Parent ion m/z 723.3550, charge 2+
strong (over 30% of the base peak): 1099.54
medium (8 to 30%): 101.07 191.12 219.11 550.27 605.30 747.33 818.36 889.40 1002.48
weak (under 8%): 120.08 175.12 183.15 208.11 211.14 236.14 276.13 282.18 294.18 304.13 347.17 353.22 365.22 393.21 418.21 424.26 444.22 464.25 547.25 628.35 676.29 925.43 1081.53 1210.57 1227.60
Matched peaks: 175.12 y1+ +R, 418.21 y4+ +GAD, 547.25 y5+ +E, 676.29 y6+ +E, 747.33 y7+ +A, 818.36 y8+ +A, 889.40 y9+ +A, 1002.48 y10+ +L, 1099.54 y11+ +P, 550.27 y11++, 1227.60 y12+ +Q, 219.11 b2+ +AF, 347.17 b3+ +Q, 444.22 b4+ +P, 628.35 b6+ +LA, 1081.53 y11-H2O+, 1210.57 y12-NH3+, 605.30 y12-H2O++, 191.12 a2+, 183.15 internal-PL-CO, 211.14 internal-PL, 276.13 internal-FQ, 282.18 internal-PLA, 353.22 internal-PLAA, 424.26 internal-PLAAA, 101.07 Q immonium, 120.08 F immonium
Proposed sequence: AFQPLAAAEEGADR (prob. 99%)
Modifications: none
Chemical formula: C62H96N18O22
Monoisotopic mass: 1444.6947 Da
Bonds covered: 10 of 13
Protein: ATP-dependent Clp protease proteolytic subunit (KIW84_064407, A0A9D5AB12)
Protein positions: 309-322
Taxon: Pisum sativum
Residues the ladder does not order: A1-F2, G11-D13

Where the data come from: This sample is of Lathyrus oleraceus origin. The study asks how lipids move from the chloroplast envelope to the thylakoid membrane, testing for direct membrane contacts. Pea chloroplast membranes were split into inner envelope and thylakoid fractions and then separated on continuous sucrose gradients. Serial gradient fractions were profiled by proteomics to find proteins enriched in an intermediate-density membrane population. For digestion, trypsin was used. Data acquired on Orbitrap Eclipse.